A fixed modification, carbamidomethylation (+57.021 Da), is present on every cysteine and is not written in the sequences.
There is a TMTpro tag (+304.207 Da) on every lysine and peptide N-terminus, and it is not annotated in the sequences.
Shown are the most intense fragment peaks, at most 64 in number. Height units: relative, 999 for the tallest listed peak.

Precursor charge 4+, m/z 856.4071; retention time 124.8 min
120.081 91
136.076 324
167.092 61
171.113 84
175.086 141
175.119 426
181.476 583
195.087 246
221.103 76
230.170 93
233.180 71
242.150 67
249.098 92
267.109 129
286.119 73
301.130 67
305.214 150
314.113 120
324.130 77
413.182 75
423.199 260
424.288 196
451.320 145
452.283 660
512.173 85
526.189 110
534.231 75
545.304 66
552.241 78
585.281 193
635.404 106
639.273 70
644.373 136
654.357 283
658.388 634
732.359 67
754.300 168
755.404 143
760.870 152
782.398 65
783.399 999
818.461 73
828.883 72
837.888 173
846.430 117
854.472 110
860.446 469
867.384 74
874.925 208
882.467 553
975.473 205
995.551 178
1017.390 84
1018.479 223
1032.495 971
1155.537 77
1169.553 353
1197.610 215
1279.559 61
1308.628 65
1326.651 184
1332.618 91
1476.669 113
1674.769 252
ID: FW(ox)EVISDEHGIDPTGSYHGDSDLQLER, probability 90%
Modified residues: oxidation on W2; Elemental formula: C144[13C]7H221N37[15N]2O52; Matched intensity: 76%; Bond coverage: 19 of 26; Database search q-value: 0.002; Precursor neutral mass: 3421.599 Da
Assignments: {"120.081": "Imm-F", "136.076": "Imm-Y", "167.092": "internal HG-CO", "171.113": "internal GI", "175.119": "y_1", "195.087": "internal HG", "242.150": "internal LQ", "249.098": "internal EH-H2O", "267.109": "internal EH", "301.130": "internal YH", "305.214": "whole tag", "324.130": "internal EHG", "423.199": "internal HGID", "424.288": "a_1", "452.283": "b_1", "545.304": "y_4", "585.281": "y_10 2+", "654.357": "b_2", "658.388": "y_5", "732.359": "b_9 2+", "755.404": "a_3", "760.870": "b_10 2+", "783.399": "b_3", "828.883": "y_15-H2O 2+", "837.888": "y_15 2+", "854.472": "a_4", "860.446": "y_7", "874.925": "b_12 2+", "882.467": "b_4", "975.473": "y_8", "995.551": "b_5", "1032.495": "y_9", "1169.553": "y_10", "1197.610": "b_7", "1326.651": "b_8", "1332.618": "y_11", "1476.669": "y_13", "1674.769": "y_15"}

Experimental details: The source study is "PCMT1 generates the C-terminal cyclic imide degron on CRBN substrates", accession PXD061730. The study covers Homo sapiens and Mus musculus. Conditions of this sample: run type: fraction series; material: hippocampus; tmt channels: wild type and Crbn knockout mice (4 each); fraction: 10. Peptides were produced with trypsin as the protease. Spectra were acquired by HCD fragmentation; the instrument was Orbitrap Eclipse.